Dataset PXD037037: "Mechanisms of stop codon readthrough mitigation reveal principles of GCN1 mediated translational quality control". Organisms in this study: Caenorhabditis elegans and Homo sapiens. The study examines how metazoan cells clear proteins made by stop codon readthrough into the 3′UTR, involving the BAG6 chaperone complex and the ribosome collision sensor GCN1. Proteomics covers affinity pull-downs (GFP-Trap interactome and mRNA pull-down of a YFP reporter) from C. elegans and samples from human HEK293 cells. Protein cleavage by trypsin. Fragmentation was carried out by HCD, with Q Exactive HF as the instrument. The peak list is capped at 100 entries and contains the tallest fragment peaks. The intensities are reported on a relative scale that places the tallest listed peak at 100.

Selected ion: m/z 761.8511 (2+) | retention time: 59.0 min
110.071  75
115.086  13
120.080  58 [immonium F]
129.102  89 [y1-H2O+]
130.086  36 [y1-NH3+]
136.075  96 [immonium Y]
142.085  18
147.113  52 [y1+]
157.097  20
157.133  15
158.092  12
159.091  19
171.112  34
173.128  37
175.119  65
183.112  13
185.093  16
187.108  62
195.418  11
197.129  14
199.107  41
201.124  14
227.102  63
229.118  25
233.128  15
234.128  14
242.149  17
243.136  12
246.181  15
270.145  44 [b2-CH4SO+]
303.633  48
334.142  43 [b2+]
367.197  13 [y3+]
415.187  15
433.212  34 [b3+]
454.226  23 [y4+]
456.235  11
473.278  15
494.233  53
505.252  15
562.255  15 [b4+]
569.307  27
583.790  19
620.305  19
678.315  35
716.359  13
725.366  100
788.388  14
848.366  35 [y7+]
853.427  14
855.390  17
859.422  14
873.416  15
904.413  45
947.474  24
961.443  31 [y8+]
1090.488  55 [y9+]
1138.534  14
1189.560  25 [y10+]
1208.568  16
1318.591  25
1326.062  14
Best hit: M[+15.9949]K[+58.0055]VELC[+57.0215]SFSGYK, leaning
Observed mass: 1521.688 Da